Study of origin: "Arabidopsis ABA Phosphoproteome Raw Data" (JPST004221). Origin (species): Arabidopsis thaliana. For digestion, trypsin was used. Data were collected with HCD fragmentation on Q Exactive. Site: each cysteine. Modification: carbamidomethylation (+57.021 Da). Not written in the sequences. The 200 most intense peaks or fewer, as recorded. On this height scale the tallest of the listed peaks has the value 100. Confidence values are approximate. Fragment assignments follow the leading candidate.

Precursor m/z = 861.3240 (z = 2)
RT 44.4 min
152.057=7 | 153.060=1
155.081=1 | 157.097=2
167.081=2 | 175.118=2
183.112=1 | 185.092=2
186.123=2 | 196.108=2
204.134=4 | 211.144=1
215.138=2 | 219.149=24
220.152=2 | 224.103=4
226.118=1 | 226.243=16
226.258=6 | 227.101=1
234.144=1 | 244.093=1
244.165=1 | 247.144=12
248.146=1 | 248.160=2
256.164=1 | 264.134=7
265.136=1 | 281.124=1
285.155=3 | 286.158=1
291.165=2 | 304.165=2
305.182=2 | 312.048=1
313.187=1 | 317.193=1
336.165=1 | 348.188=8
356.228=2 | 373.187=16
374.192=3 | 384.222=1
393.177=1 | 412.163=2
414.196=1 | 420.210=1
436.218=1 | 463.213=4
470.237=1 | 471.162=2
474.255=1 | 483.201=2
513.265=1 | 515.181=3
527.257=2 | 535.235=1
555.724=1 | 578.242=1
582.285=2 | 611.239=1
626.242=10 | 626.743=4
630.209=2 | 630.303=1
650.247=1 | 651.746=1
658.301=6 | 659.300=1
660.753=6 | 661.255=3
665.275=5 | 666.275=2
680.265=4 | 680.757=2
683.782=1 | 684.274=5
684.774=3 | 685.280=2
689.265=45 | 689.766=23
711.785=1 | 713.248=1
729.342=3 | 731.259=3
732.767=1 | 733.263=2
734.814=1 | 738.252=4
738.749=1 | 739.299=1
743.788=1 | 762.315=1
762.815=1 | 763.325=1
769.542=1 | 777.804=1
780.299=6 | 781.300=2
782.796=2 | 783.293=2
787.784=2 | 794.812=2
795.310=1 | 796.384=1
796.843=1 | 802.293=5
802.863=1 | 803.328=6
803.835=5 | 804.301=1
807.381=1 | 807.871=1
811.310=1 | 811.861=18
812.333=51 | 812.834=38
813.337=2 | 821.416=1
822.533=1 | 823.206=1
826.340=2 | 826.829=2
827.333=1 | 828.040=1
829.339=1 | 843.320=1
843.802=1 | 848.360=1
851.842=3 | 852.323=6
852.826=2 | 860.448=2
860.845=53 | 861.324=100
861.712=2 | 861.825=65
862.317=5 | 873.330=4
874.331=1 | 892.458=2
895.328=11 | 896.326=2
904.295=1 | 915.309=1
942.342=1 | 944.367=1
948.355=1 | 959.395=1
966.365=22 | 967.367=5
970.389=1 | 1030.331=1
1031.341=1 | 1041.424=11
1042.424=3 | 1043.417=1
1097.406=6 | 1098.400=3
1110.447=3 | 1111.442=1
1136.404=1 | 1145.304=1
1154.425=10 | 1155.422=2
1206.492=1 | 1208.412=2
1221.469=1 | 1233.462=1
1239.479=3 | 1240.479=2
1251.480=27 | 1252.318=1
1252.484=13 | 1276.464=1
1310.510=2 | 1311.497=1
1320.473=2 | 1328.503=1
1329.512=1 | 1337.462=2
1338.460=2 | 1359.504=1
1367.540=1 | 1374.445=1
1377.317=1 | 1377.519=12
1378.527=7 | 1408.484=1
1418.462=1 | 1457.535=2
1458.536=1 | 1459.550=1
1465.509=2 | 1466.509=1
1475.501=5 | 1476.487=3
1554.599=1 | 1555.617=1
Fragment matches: 155.081 internal PG; 157.097 internal VG; 186.123 y2-H2O; 204.134 y2; 219.149 a2; 220.152 a2 M+1; 247.144 b2; 248.146 b2 M+1; 291.165 y3; 304.165 b3; 348.188 y4; 373.187 b4-H3PO4; 374.192 b4-H3PO4 M+1; 463.213 y5; 470.237 b5-H3PO4; 471.162 b4; 527.257 b6-H3PO4; 578.242 y6; 626.242 y13++; 626.743 y13++ M+1; 658.301 b7-H3PO4; 659.300 b7-H3PO4 M+1; 660.753 y14-H3PO4++; 661.255 y14-H3PO4++ M+1; 665.275 y7; 666.275 y7 M+1; 689.265 y15-H3PO4++; 689.766 y15-H3PO4++ M+1; 729.342 b8-H3PO4; 738.252 y15++; 738.749 y15++ M+1; 780.299 y8; 781.300 y8 M+1; 787.784 y16++; 812.333 precursor-H3PO4++; 812.834 precursor-H3PO4++ M+1; 813.337 precursor-H3PO4++ M+2; 852.323 precursor-H2O++; 852.826 precursor-H2O++ M+1; 861.324 precursor++; 861.825 precursor++ M+1; 895.328 y9; 896.326 y9 M+1; 942.342 b9; 948.355 y10-H2O; 959.395 b10-H3PO4; 966.365 y10; 967.367 y10 M+1; 1097.406 y11; 1098.400 y11 M+1; 1136.404 y12-H2O; 1154.425 y12; 1155.422 y12 M+1; 1233.462 y13-H2O; 1251.480 y13; 1252.484 y13 M+1; 1276.464 b13-H3PO4; 1374.445 b13; 1377.519 y15-H3PO4; 1378.527 y15-H3PO4 M+1; 1418.462 y14; 1475.501 y15
Candidate sequences:
1. FVGS[+79.9663]PGMADDSDDGSGK 0.99
Formula: C66H101N18O32PS; Monoisotopic mass: 1720.6288 Da; Mass error: +2.7 ppm; Matched intensity: 65%; Source protein: Interactor of constitutive active ROPs 4 (ICR4, Q9M9F9); Protein's organism: Arabidopsis thaliana; Neutral mass: 1720.633 Da; Stretches of unproven order: G16-K17